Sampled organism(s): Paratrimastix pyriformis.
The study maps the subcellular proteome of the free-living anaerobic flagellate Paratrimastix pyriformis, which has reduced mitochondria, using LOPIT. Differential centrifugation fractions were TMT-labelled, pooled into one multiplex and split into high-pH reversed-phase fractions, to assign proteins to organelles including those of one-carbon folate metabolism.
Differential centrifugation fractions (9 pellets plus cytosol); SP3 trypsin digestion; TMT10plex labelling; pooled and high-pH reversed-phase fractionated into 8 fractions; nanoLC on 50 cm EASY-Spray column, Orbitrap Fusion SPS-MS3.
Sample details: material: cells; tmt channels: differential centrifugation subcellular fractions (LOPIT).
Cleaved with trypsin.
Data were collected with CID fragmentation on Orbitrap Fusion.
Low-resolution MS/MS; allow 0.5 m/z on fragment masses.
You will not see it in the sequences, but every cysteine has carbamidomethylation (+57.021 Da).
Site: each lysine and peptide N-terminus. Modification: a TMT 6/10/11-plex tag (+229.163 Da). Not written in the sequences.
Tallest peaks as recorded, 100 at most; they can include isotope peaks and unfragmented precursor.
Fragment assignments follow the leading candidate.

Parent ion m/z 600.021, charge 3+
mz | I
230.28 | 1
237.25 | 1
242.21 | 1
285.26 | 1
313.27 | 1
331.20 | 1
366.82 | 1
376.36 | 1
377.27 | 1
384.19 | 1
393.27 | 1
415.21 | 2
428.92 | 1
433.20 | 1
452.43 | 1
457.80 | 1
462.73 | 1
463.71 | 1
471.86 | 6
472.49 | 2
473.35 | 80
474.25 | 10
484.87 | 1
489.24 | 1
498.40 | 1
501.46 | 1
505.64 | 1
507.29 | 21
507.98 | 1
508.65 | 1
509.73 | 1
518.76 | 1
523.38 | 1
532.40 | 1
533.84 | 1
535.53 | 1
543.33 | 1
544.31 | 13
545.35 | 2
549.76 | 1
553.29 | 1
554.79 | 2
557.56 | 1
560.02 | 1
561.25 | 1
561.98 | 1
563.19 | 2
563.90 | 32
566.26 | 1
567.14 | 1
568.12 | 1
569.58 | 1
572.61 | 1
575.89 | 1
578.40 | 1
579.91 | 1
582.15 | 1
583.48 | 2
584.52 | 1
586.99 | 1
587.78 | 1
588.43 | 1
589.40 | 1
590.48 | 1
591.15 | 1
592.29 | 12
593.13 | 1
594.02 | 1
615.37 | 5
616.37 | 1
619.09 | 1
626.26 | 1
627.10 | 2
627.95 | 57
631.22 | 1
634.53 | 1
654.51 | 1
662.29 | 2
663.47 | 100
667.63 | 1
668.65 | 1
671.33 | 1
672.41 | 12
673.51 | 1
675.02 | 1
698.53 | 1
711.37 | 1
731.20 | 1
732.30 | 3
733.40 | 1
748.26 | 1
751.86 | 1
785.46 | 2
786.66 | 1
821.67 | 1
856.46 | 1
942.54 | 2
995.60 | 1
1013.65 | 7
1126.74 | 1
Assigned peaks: b7++ 471.86, y2 473.35, y2 M+1 474.25, b8++ 507.29, y3 544.31, y3 M+1 545.35, b9-H2O++ 554.79, b9++ 563.90, b10-H2O++ 583.48, b10++ 592.29, y4 615.37, y4 M+1 616.37, b11++ 627.95, b12++ 663.47, y5 672.41, y5 M+1 673.51, b5 732.30, b5 M+1 733.40, b8 1013.65
Call: TTGDQPLAIGAAPK
Conf.: near certain, 99%
Lower-ranked matches: none
Mods: only the fixed ones
Calculated mass: 1797.0402 Da
Cleavages seen: 7 of 13
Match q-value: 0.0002
Protein's organism: Paratrimastix pyriformis
Precursor neutral mass: 1797.041 Da